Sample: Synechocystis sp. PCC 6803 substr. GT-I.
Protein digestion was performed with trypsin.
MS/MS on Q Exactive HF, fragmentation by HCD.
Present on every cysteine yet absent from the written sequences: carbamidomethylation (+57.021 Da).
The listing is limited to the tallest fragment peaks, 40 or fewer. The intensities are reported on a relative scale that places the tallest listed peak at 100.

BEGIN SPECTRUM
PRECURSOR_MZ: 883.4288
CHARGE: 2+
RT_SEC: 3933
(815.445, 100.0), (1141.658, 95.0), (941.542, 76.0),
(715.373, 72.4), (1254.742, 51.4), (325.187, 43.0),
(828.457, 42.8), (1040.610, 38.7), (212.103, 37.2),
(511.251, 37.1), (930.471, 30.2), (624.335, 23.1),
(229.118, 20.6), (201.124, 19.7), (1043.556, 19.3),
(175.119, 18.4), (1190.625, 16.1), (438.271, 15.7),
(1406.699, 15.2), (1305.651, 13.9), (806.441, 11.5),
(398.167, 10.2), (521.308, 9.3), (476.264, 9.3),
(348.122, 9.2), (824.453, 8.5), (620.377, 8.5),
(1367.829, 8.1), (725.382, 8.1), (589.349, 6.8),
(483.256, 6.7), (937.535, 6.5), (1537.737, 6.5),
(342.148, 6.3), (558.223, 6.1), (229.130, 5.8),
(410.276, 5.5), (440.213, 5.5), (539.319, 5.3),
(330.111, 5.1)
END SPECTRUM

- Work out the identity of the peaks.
  175.12 y1+ | 476.26 y4+ | 589.35 y5+ | 815.45 y7+ | 930.47 y8+ | 1043.56 y9+ | 1190.63 y10+ | 1305.65 y11+ | 1406.70 y12+ | 1537.74 y13+ | 229.12 b2+ | 342.15 b3-H2O+ | 558.22 b5-H2O+ | 201.12 a2+ | 330.11 int(MTD-H2O) | 348.12 int(MTD)

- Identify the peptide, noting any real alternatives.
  {"EVMTDFLDPEIGLMR": "near certain"}
Likely co-fragmented peptide: ADPNLLTVILPQSLDR/2 at m/z 883.00, with 398.17 b4+ | 511.25 b5+ | 624.34 b6+ | 715.37 y6+ | 725.38 b7+ | 824.45 b8+ | 828.46 y7+ | 937.54 b9+ | 941.54 y8+ | 1040.61 y9+ | 1141.66 y10+ | 1254.74 y11+ | 1367.83 y12+